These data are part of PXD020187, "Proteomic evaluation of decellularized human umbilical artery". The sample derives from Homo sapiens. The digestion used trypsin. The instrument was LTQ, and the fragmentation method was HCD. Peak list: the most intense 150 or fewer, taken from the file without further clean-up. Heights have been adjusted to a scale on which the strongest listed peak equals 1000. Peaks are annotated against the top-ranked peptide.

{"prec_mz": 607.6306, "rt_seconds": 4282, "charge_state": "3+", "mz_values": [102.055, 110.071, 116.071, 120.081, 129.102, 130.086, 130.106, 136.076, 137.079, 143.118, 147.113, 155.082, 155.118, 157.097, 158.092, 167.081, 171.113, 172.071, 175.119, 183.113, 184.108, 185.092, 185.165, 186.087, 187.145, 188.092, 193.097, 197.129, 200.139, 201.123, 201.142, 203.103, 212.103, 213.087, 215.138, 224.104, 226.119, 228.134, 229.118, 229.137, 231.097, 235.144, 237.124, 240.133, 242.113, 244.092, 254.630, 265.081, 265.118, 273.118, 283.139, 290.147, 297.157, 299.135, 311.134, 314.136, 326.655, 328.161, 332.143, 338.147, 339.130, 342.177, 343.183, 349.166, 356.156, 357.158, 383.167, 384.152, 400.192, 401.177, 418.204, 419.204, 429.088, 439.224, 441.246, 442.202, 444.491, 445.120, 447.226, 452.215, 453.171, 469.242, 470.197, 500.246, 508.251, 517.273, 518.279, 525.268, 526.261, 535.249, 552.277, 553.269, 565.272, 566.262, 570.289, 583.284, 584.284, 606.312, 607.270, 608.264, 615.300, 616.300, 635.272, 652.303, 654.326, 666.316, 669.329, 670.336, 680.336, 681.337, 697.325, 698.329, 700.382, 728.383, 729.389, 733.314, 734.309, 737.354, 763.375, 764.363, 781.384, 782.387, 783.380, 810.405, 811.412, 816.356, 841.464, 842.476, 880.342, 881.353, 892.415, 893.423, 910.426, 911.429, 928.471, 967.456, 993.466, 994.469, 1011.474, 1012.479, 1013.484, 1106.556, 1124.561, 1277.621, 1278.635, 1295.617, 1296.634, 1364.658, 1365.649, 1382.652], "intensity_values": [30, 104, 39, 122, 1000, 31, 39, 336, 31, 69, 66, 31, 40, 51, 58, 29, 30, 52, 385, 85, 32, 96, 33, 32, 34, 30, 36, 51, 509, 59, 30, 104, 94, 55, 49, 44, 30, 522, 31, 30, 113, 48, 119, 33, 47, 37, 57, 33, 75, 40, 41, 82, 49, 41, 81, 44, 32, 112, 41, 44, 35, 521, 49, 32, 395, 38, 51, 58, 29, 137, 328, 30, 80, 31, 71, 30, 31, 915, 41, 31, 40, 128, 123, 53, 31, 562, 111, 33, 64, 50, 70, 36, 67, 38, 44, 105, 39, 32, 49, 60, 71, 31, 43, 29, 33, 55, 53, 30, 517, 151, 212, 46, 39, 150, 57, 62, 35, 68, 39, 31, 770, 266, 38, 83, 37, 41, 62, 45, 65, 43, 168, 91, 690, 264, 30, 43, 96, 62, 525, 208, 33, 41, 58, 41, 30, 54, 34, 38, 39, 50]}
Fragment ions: imm E (102.055); a1 (129.102); a1 isotope (130.106); imm Y (136.076); imm Y isotope (137.079); b1 (157.097); y1-NH3 (158.092); PS-H2O internal (167.081); GN internal (172.071); y1 (175.119); NP-CO internal (184.108); PS internal (185.092); AN internal (186.087); LT-CO internal (187.145); LT-H2O internal (197.129); a2 (200.139); a2 isotope (201.142); TE-CO internal (203.103); NP internal (212.103); TE-H2O internal (213.087); LT internal (215.138); PSG-H2O internal (224.104); b2 (228.134); b2 isotope (229.137); TE internal (231.097); TY-CO internal (237.124); PSG internal (242.113); QD internal (244.092); TY internal (265.118); y2-NH3 (273.118); ANP internal (283.139); y2 (290.147); NPS internal (299.135); TET-H2O internal (314.136); TET internal (332.143); b3 (342.177); b3 isotope (343.183); NPSG internal (356.156); NPSG internal isotope (357.158); y3-H2O (400.192); y3-NH3 (401.177); y3 (418.204); y3 isotope (419.204); PSGNL internal (469.242); y4-NH3 (500.246); b5-H2O (508.251); y4 (517.273); y4 isotope (518.279); b5 (526.261); b6-H2O (565.272); b6-NH3 (566.262); PSGNLT internal (570.289); b6 (583.284); b6 isotope (584.284); a7 (669.329); a7 isotope (670.336); y5 (680.336); y5 isotope (681.337); b7 (697.325); b7 isotope (698.329); y6-H2O (763.375); y6-NH3 (764.363); y6 (781.384); y6 isotope (782.387); b8 (810.405); b8 isotope (811.412); y7-H2O (892.415); y7-H2O isotope (893.423); y7 (910.426); y7 isotope (911.429); y8-H2O (993.466); y8-H2O isotope (994.469); y8 (1011.474); y8 isotope (1012.479); y8 2nd isotope (1013.484); y9-H2O (1106.556); y9 (1124.561); y11-H2O (1277.621); y11-H2O isotope (1278.635); y11 (1295.617); y12 (1382.652)
Match: (+57.02)-VANPSGNLTETYVQDR (0.90)
Mods: carbamidomethylation on the N-terminus
Molecular formula: C76H121N23O29
Theoretical neutral mass: 1819.8701 Da
Error: -0.0 ppm
Explained intensity: 73%
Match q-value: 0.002
From protein: Filamin-A (FLNA, P21333)
Position in protein: 1297-1312
Taxon: Homo sapiens
Neutral mass: 1819.870 Da
Residues the ladder does not order: none